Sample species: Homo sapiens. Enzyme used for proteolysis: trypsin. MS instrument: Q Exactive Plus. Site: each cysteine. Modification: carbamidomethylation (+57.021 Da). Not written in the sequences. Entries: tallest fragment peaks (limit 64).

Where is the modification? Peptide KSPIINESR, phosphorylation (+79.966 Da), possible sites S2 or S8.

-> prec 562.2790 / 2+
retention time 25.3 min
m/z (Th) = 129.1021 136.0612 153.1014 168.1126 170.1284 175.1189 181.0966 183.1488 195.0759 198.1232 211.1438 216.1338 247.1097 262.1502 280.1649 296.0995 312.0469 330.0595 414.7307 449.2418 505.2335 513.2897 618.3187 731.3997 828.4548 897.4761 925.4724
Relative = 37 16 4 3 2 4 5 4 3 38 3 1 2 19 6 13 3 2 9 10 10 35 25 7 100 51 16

KS[+79.9663]PIINESR, with S2 as the site. The site that agrees with y2 at 262.1502, y5 at 618.3187 and y7 at 828.4548 is S2 and not S8.

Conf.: near certain, 99%
Peak assignments: 175.1189: y1, 183.1488: int. PI-CO, 198.1232: b2-H3PO4, 211.1438: int. PI, 262.1502: y2, 296.0995: b2, 414.7307: y7²⁺, 449.2418: y8-H3PO4²⁺, 505.2335: y4, 513.2897: prec-H3PO4²⁺, 618.3187: y5, 731.3997: y6, 828.4548: y7, 897.4761: y8-H3PO4